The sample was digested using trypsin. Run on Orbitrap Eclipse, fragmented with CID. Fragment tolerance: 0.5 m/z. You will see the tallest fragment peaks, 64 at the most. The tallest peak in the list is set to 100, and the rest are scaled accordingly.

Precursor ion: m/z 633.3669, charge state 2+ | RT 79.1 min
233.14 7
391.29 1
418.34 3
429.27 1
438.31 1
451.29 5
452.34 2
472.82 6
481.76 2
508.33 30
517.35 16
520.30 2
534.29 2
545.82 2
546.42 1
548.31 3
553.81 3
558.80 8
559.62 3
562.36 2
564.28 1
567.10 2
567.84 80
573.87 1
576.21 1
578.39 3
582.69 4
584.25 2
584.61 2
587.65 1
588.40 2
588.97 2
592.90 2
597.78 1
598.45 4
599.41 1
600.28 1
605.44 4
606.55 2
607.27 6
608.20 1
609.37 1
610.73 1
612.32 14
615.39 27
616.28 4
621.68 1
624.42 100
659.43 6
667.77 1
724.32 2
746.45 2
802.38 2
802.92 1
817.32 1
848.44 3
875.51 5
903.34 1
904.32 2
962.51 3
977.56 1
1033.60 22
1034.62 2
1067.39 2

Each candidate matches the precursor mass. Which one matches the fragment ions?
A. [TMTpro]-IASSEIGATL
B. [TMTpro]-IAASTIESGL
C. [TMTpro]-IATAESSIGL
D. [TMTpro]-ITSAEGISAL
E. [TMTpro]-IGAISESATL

Option: E; peptide: [TMTpro]-IGAISESATL. Matching b and y ions: 6 for A, 2 for B, 3 for C, 4 for D and 12 for E.

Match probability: 0.99
Matched peaks: 233.14 y2 | 520.30 y5 | 607.27 y6 | 848.44 y9 | 418.34 b1 | 659.43 b4 | 875.51 b6 | 962.51 b7 | 1033.60 b8 | 624.42 precursor-H2O²⁺ | 608.20 y6 isotope | 1034.62 b8 isotope